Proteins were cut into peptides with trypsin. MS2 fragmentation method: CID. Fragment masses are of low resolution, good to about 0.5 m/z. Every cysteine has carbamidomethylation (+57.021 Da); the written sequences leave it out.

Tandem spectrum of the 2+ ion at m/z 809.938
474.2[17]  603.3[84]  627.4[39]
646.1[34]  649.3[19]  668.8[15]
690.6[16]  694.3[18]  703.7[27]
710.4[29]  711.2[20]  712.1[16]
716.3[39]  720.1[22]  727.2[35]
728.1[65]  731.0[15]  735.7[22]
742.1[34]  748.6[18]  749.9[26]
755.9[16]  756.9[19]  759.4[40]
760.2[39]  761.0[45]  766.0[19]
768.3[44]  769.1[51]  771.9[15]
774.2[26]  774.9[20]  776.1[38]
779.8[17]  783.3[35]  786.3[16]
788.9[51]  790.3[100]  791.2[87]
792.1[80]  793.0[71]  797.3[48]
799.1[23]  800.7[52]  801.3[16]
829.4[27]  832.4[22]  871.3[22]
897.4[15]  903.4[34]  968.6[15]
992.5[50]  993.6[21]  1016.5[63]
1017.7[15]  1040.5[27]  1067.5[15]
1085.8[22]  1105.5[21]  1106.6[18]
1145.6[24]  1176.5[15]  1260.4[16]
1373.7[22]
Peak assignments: 474.2 y4, 603.3 y5, 716.3 y6, 829.4 y7, 992.5 y8, 1105.5 y9, 1176.5 y10, 627.4 b6, 790.3 b7, 903.4 b8, 1016.5 b9, 1145.6 b10, 1373.7 b12, 800.7 parent-H2O(2+), 993.6 y8 iso1, 1017.7 b9 iso1, 1106.6 y9 iso1
Candidate sequences: {"VVEDAIYLLEDLAR": 0.99}
Share of listed intensity explained: 31% | Bonds covered: 8 of 13 | Stretches of unproven order: V1-D4, D11-L12, A13-R14